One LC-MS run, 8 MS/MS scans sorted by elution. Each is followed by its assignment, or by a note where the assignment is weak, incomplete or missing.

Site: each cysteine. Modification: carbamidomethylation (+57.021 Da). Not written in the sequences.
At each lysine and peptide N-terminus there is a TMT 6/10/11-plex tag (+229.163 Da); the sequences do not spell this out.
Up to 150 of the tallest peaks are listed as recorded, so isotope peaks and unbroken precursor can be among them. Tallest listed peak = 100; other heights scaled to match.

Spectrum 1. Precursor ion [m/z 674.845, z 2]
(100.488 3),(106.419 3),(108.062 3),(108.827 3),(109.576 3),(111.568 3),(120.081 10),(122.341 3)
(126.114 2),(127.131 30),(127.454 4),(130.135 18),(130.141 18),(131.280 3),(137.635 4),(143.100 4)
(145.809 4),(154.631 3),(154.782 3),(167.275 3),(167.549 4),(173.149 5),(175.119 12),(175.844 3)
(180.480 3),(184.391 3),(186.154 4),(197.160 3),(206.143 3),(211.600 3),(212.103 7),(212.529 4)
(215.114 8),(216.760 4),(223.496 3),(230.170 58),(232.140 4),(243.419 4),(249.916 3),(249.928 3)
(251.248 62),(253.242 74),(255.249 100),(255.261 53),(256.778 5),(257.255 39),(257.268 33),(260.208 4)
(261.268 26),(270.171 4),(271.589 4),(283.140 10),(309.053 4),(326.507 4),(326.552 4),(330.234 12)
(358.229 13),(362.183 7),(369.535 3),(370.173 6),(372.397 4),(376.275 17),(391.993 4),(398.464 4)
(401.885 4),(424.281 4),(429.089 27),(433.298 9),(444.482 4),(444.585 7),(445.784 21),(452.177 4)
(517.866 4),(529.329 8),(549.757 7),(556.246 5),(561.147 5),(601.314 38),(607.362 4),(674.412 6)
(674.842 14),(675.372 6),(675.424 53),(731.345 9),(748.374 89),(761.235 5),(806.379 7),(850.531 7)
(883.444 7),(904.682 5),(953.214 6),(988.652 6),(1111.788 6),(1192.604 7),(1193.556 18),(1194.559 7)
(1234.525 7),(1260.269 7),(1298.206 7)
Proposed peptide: QQDPNASFGR [55%]
Annotation: 120.081 imm F, 127.131 reporter ion, 130.135 reporter ion, 130.141 reporter ion, 175.119 y1+, 215.114 y2-NH3+, 230.170 cleaved tag, 232.140 y2+, 283.140 int PNA, 330.234 a1+, 358.229 b1+, 362.183 y3-NH3+, 370.173 int PNAS, 601.314 b3+, 674.842 precursor++, 731.345 y7-NH3+, 748.374 y7+, 883.444 b6+

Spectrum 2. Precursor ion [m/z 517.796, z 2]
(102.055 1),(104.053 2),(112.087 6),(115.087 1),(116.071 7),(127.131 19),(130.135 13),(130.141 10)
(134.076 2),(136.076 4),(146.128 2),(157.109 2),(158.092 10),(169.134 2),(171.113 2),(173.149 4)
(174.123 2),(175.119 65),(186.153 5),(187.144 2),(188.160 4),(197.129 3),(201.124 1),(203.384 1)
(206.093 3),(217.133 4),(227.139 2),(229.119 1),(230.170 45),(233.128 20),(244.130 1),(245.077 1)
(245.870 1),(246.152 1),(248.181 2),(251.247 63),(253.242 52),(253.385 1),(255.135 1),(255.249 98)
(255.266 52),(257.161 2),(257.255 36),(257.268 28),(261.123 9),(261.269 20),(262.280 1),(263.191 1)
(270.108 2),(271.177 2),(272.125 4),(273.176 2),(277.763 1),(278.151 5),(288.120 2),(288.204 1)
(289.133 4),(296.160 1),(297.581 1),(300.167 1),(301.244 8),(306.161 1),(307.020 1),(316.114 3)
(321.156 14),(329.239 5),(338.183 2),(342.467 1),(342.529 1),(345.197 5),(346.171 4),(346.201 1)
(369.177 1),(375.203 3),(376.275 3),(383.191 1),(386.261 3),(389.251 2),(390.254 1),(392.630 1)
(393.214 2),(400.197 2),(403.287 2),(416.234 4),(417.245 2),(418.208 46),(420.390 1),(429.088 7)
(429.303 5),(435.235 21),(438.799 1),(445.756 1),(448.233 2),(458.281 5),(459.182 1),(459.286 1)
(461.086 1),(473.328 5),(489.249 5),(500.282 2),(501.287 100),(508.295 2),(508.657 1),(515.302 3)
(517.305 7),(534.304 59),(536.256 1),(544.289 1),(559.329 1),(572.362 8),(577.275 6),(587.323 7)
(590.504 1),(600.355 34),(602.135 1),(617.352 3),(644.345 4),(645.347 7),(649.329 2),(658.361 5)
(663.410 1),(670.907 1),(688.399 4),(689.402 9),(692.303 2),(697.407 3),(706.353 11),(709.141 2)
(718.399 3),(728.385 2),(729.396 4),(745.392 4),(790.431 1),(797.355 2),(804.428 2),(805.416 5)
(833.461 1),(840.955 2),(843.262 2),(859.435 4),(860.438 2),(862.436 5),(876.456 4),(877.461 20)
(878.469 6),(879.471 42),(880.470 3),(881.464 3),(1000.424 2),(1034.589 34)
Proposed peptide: unknown

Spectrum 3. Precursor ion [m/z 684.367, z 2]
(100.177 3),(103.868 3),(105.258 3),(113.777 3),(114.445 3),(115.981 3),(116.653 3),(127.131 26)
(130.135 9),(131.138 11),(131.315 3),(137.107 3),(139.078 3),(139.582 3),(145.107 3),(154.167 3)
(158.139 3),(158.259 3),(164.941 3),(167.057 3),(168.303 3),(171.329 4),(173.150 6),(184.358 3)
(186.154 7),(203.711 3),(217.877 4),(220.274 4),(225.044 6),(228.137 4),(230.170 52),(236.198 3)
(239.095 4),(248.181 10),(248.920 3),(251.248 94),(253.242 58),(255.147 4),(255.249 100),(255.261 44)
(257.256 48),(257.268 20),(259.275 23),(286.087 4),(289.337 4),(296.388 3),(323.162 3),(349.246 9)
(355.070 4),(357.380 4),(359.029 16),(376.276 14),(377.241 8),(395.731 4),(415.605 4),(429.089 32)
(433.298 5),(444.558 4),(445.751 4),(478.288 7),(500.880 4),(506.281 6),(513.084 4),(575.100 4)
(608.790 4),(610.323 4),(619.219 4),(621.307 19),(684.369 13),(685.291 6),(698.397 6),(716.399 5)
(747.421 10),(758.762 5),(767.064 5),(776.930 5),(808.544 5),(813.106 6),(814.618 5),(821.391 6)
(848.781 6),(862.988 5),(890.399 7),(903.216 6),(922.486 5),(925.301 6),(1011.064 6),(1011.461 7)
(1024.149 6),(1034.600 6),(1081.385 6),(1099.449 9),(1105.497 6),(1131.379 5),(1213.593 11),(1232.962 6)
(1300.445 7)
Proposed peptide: FEDAENGK [80%]
Annotation: 127.131 reporter ion, 130.135 reporter ion, 131.138 reporter ion, 230.170 cleaved tag, 349.246 a1+, 376.276 y1+, 377.241 b1+, 433.298 y2+, 478.288 a2+, 506.281 b2+, 621.307 b3+, 684.369 precursor++, 747.421 y5+, 821.391 b5+

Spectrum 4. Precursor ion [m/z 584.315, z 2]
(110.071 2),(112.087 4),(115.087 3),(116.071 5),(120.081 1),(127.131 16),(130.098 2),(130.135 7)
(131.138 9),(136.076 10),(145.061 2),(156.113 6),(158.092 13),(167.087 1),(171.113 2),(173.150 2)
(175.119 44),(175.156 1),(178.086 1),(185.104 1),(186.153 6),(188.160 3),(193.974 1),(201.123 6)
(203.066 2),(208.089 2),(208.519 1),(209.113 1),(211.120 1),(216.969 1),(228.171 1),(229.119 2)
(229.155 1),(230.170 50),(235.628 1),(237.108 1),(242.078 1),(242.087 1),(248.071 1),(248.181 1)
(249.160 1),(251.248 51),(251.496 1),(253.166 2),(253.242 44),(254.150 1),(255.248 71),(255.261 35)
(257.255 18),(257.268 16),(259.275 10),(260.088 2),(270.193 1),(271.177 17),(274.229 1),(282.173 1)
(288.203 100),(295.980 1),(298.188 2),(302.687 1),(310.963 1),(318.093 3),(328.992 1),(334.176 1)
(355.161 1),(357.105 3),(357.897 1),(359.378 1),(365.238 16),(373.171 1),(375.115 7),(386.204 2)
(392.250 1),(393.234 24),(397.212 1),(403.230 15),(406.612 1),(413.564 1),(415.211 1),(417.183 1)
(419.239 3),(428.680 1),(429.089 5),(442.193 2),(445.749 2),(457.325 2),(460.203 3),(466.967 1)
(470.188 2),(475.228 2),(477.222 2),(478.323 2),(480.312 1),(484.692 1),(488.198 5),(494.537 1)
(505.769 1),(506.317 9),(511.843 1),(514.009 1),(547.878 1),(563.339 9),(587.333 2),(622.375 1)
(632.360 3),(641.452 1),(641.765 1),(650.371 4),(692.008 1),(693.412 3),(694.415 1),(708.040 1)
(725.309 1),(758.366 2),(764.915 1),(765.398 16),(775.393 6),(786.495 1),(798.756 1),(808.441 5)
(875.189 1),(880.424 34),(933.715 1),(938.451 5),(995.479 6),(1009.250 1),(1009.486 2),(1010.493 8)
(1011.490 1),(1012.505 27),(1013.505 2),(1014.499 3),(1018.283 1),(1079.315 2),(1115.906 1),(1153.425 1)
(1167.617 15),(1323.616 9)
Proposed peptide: YLGSDDLR [90%]
Calculated mass: 1166.6134 Da
Explained intensity: 49%
Bond coverage: 7 of 7
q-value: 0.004
Annotation: 112.087 imm R-NH3, 127.131 reporter ion, 130.135 reporter ion, 131.138 reporter ion, 136.076 imm Y, 158.092 y1-NH3+, 175.119 y1+, 230.170 cleaved tag, 242.078 int GSD-H2O, 260.088 int GSD, 270.193 y2-H2O+, 271.177 y2-NH3+, 288.203 y2+, 318.093 int SDD, 365.238 a1+, 373.171 int LGSD, 375.115 int GSDD, 386.204 y3-NH3+, 393.234 b1+, 403.230 y3+, 478.323 a2+, 506.317 b2+, 563.339 b3+, 622.375 a4+, 632.360 b4-H2O+, 650.371 b4+, 758.366 y7-NH3+, 765.398 b5+, 775.393 y7+, 880.424 b6+, 1167.617 precursor+

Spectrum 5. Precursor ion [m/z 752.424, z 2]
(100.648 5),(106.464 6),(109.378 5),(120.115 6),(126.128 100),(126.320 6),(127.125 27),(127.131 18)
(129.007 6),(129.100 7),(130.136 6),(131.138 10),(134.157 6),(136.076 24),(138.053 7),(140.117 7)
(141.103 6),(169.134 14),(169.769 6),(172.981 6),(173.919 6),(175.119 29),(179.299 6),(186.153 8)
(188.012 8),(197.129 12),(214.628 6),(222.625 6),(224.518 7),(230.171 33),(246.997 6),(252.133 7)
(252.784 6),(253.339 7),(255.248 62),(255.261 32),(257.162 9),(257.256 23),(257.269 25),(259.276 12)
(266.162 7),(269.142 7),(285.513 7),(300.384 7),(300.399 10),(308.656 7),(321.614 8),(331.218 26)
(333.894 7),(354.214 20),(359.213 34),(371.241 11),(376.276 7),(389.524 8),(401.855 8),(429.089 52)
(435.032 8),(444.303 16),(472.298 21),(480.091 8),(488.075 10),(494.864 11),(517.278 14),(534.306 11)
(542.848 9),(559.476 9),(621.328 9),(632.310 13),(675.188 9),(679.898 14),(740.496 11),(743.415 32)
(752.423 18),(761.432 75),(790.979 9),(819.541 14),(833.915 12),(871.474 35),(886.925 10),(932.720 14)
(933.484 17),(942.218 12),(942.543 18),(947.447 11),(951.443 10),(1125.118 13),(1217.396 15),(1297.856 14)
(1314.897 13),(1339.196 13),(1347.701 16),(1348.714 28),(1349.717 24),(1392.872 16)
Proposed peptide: ELVGDAGVYPVR [98%]
Calculated mass: 1502.8296 Da
Explained intensity: 41%
Bond coverage: 8 of 11
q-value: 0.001
Annotation: 126.128 reporter ion, 127.125 reporter ion, 127.131 reporter ion, 130.136 reporter ion, 131.138 reporter ion, 136.076 imm Y, 175.119 y1+, 230.171 cleaved tag, 257.162 y2-NH3+, 331.218 a1+, 354.214 y3-NH3+, 359.213 b1+, 371.241 y3+, 444.303 a2+, 472.298 b2+, 517.278 y4-NH3+, 534.306 y4+, 743.415 b5+, 752.423 precursor++, 761.432 y7+, 871.474 b7+, 933.484 y9+

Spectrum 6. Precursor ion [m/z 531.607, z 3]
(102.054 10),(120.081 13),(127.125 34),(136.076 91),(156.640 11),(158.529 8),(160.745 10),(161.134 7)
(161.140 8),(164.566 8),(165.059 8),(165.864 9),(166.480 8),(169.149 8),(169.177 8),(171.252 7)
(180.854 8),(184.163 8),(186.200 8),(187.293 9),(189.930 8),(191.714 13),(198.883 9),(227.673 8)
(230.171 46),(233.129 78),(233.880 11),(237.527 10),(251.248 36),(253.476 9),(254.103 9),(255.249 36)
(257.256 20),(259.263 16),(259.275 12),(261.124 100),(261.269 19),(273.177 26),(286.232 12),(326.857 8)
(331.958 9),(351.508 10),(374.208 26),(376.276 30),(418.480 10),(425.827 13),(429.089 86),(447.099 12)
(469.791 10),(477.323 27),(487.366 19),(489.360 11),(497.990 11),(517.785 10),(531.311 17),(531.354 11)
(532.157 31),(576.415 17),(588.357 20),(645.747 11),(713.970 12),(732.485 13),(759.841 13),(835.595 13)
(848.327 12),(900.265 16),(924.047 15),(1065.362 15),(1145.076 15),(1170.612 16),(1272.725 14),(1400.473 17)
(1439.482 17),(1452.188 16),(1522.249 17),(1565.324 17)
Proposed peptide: no peptide assigned

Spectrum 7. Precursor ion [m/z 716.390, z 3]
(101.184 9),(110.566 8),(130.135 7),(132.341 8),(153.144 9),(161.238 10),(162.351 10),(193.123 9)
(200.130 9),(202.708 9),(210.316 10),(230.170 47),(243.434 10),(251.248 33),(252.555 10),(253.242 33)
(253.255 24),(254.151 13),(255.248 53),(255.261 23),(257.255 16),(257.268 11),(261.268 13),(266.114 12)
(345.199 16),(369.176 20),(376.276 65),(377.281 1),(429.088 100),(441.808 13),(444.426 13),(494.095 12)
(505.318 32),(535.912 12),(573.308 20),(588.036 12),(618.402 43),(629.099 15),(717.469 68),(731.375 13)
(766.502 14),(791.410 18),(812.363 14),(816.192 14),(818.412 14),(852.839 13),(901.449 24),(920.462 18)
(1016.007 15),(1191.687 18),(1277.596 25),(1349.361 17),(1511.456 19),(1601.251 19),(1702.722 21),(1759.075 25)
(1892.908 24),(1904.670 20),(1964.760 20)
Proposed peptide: DIDTGSTPGVDELIEK [90%]
Calculated mass: 2146.1411 Da
Explained intensity: 26%
Bond coverage: 7 of 15
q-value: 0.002
Annotation: 130.135 reporter ion, 230.170 cleaved tag, 254.151 int PGV, 345.199 b1+, 369.176 int PGVD, 376.276 y1+, 377.281 y1+ 13C, 505.318 y2+, 573.308 b3+, 618.402 y3+, 731.375 b5+, 818.412 b6+, 901.449 b7-H2O+

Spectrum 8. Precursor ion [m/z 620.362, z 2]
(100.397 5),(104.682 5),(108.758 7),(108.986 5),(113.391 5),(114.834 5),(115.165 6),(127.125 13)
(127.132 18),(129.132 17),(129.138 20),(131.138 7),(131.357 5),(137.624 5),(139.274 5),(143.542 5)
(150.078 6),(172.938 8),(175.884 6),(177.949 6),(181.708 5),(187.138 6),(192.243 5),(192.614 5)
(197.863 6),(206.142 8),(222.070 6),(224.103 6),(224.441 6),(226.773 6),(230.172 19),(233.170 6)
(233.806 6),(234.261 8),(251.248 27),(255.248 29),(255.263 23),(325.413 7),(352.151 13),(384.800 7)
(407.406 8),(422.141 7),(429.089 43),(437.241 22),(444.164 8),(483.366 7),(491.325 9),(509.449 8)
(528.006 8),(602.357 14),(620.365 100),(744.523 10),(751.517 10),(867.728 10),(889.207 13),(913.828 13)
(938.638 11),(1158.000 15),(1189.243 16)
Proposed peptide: unidentified

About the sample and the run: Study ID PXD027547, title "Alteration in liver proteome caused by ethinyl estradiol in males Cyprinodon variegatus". Sample: Cyprinodon variegatus. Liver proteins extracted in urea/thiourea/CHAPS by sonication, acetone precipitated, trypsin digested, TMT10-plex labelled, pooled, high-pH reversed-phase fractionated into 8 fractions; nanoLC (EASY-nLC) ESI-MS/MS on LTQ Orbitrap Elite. Sample conditions: run type: fraction series; material: liver; sex: male; TMT mix: 5 ethinyl estradiol 100 ng/L pools and 5 solvent control (DMSO) pools; time: 7 days exposure. Digestion enzyme: trypsin. The instrument was LTQ Orbitrap Elite.